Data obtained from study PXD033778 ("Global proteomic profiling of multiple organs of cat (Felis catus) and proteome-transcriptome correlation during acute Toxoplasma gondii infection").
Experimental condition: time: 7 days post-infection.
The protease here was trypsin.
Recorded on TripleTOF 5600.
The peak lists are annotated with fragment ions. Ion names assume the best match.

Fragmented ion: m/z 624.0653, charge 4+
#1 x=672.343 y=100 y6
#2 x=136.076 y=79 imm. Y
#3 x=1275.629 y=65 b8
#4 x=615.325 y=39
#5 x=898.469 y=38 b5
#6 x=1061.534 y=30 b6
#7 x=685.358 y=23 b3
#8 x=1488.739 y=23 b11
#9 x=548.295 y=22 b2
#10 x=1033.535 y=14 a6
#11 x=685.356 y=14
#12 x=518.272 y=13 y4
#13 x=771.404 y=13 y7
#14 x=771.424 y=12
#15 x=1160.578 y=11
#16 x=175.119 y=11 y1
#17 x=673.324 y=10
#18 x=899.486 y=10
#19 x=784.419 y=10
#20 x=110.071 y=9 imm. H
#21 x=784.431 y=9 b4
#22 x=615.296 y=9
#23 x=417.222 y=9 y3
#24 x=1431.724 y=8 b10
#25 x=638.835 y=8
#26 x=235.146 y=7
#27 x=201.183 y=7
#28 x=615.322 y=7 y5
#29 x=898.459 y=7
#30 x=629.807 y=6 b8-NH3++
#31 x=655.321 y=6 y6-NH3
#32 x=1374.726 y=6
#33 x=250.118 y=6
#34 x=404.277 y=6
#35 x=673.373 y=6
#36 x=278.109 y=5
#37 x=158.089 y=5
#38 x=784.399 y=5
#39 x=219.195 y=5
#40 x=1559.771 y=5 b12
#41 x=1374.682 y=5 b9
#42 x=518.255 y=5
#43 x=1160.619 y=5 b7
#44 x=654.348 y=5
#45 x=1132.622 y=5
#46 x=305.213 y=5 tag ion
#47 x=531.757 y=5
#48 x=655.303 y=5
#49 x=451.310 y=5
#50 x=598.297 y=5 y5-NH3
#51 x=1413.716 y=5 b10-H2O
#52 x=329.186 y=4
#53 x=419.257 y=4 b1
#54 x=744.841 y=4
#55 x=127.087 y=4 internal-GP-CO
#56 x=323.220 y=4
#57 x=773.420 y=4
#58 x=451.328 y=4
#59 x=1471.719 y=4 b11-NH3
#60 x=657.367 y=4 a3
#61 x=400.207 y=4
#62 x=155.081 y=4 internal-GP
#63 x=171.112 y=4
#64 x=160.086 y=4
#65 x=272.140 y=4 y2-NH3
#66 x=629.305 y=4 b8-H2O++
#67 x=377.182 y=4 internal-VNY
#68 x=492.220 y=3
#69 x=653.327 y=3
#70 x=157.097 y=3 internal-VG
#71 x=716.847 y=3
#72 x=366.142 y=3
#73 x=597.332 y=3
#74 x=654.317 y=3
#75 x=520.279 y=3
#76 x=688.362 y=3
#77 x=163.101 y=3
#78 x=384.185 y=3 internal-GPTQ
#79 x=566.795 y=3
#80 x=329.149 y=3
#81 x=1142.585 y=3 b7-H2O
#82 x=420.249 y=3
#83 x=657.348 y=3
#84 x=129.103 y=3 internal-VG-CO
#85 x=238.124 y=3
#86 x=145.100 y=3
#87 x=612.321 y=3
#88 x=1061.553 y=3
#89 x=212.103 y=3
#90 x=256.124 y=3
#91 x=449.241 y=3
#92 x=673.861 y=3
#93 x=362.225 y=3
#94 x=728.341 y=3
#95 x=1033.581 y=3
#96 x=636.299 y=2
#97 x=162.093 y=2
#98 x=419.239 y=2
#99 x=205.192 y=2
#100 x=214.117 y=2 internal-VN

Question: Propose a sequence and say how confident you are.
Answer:
1. [iTRAQ8plex]-NEHVNYVDVGGAYVGPTQNR, 0.99

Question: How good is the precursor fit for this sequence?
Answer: Expected m/z 624.0661; deviation -1.2 ppm.

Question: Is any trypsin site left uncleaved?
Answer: None present.